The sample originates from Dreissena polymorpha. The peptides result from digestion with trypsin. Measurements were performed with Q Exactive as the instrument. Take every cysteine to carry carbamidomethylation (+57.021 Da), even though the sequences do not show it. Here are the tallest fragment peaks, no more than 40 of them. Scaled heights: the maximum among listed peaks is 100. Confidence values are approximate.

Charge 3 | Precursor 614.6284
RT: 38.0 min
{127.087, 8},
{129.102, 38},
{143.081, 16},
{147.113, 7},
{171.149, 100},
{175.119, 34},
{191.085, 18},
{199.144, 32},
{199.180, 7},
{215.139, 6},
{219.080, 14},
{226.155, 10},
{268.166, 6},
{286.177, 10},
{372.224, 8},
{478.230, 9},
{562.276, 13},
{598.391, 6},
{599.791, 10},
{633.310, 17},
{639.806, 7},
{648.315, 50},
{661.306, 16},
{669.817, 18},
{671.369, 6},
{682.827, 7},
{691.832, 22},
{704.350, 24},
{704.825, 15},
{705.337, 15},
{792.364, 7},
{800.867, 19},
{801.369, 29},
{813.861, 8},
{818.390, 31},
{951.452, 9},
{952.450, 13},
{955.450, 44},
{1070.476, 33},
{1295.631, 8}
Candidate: no peptide assigned